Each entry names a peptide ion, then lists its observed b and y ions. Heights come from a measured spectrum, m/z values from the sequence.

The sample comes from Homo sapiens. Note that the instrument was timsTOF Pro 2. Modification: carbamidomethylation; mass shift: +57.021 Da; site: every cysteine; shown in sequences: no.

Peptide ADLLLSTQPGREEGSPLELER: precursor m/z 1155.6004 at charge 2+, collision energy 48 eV
417.246 963 y3+
546.288 981 y4+
659.372 454 y5+
1158.564 618 y10+
1410.722 999 b13+

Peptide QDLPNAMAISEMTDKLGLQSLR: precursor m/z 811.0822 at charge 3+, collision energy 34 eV
244.093 491 b2+
337.203 235 y6++
357.177 850 b3+
375.235 273 y3+
454.230 94 b4+
457.793 316 y8++
503.294 85 y4+
515.306 265 y9++
565.830 307 y10++
616.378 132 y5+
631.350 98 y11++
639.310 115 b6+
673.399 107 y6+
739.388 495 y13++
770.350 43 b7+
786.483 51 y7+
795.930 184 y14++
831.448 239 y15++
841.387 90 b8+
896.968 269 y16++
914.578 111 y8+
932.487 341 y17++
954.471 145 b9+
989.508 90 y18++
1029.006 282 b19++
1038.035 999 y19++
1041.503 188 b10+
1094.577 213 y20++
1130.653 47 y10+
1152.090 162 y21++
1261.693 55 y11+
1477.768 55 y13+
1517.661 132 b14+
1590.852 132 y14+
1661.889 43 y15+

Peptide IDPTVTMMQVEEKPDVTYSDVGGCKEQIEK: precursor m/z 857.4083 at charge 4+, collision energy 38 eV
774.436 164 y6+
800.391 999 b14++
957.963 720 b17++
1091.520 164 y19++
1147.578 164 y10+
1156.042 344 y20++

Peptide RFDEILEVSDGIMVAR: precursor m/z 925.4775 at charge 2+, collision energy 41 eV
304.177 999 b2+
419.204 137 b3+
548.246 547 b4+
646.370 739 y6+
774.414 657 b6+
903.457 684 b7+
1302.709 301 y12+

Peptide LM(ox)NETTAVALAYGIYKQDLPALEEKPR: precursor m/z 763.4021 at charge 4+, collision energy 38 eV
261.127 662 b2+
386.222 279 y6++
400.267 999 y3+
470.267 604 y8++
504.212 500 b4+
529.309 441 y4+
605.260 465 b5+
648.351 546 y11++
658.352 430 y5+
706.308 267 b6+
771.436 372 y6+
793.930 395 y13++
842.473 116 y7+
850.473 534 y14++
876.413 139 b8+
939.526 465 y8+
947.450 290 b9+
960.515 604 y16++
996.033 558 y17++
1052.575 302 y18++
1052.610 511 y9+
1060.534 279 b10+
1088.094 116 y19++
1131.571 465 b11+
1137.628 604 y20++
1173.147 546 y21++
1223.671 116 y22++
1274.194 116 y23++
1294.635 569 b12+
1295.695 116 y11+
1423.790 314 y12+

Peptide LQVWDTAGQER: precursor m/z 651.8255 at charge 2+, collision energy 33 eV
242.150 353 b2+
341.218 573 b3+
432.220 280 y3+
489.242 305 y4+
527.298 536 b4+
560.279 268 y5+
642.325 402 b5+
661.326 487 y6+
776.353 524 y7+
962.433 292 y8+
1061.501 999 y9+

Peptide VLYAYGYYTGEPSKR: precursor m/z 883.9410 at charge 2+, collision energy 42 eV
303.214 163 y2+
376.223 999 b3+
390.246 214 y3+
447.260 295 b4+
487.299 528 y4+
610.324 264 b5+
616.341 314 y5+
667.345 289 b6+
673.363 207 y6+
774.410 427 y7+
830.408 69 b7+
937.474 377 y8+
993.472 182 b8+
1100.537 258 y9+
1157.559 276 y10+
1320.622 163 y11+
1391.659 220 y12+
1554.722 289 y13+

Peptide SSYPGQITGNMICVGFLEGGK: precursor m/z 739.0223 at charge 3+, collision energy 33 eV
390.198 700 y4+
403.724 714 y8++
483.739 610 y9++
503.282 130 y5+
620.267 804 b6+
650.351 519 y6+
707.372 999 y7+
733.352 519 b7+
798.400 506 y15++
806.441 714 y8+
890.940 506 y17++
939.466 324 y18++
966.471 688 y9+
1005.464 285 b10+
1079.555 143 y10+
1136.504 363 b11+
1249.588 467 b12+
1381.660 130 y13+

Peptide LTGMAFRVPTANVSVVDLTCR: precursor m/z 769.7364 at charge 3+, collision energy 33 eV
272.160 66 b3+
335.150 269 y2+
382.192 102 y6++
389.207 242 b7++
403.201 104 b4+
431.726 90 y7++
436.197 215 y3+
438.742 120 b8++
474.238 150 b5+
475.242 102 y8++
487.268 97 b9++
524.776 97 y9++
537.792 127 b10++
549.281 213 y4+
573.310 165 b11++
581.798 57 y10++
617.316 23 y11++
621.307 64 b6+
630.332 422 b12++
664.308 841 y5+
667.840 52 y12++
679.866 585 b13++
716.367 258 y13++
723.382 91 b14++
763.377 999 y6+
765.901 91 y14++
772.916 141 b15++
777.408 77 b7+
822.451 47 b16++
843.951 106 y15++
862.445 276 y7+
876.476 125 b8+
879.964 158 b17++
917.486 98 y16++
949.477 660 y8+
953.004 170 y17++
973.529 91 b9+
987.030 75 b19++
1018.524 90 y18++
1047.035 700 y19++
1048.546 281 y9+
1067.045 39 b20++
1074.576 179 b10+
1097.559 106 y20++
1145.614 258 b11+
1162.589 104 y10+
1233.626 79 y11+
1259.656 147 b12+
1334.673 18 y12+
1358.725 59 b13+
1431.726 23 y13+
1445.757 20 b14+
1530.794 18 y14+
1544.825 20 b15+

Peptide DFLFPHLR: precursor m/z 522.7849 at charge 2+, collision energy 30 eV
263.103 362 b2+
288.203 274 y2+
376.187 201 b3+
425.262 306 y3+
522.315 999 y4+
669.383 822 y5+
782.467 362 y6+

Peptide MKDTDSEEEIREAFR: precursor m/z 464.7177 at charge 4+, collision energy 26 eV
322.187 493 y2+
339.688 831 y5++
393.224 421 y3+
396.230 855 y6++
460.751 241 y7++
522.267 698 y4+
525.272 289 y8++
589.794 999 y9++
633.310 638 y10++
741.347 120 y12++
807.319 349 b7+

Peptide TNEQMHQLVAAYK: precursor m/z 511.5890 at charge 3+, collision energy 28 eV
310.176 303 y2+
345.140 197 b3+
371.153 982 b6++
381.213 442 y3+
396.734 450 y7++
452.250 770 y4+
465.264 999 y8++
473.199 336 b4+
491.724 279 b8++
530.784 377 y9++
541.258 467 b9++
551.319 426 y5+
594.813 172 y10++
604.240 426 b5+
659.335 606 y11++
664.403 450 y6+
716.356 663 y12++
741.298 254 b6+
792.461 401 y7+
929.520 319 y8+
982.441 205 b8+
1060.561 450 y9+
1188.619 82 y10+
1223.584 115 b11+

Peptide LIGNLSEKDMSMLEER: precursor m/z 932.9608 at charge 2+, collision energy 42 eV
304.162 355 y2+
398.240 999 b4+
433.204 733 y3+
546.288 111 y4+
727.398 133 b7+
764.361 111 y6+
970.520 599 b9+
1010.428 266 y8+
1138.523 500 y9+
1267.566 433 y10+
1354.598 244 y11+
1467.682 255 y12+
1561.760 255 b14+
1638.746 111 y14+

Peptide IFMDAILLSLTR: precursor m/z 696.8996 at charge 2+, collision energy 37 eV
261.160 343 b2+
389.251 76 y3+
476.283 999 y4+
578.264 526 b5+
589.367 214 y5+
702.451 175 y6+
815.535 297 y7+
886.572 320 y8+
1001.599 160 y9+
1132.639 153 y10+
1279.708 76 y11+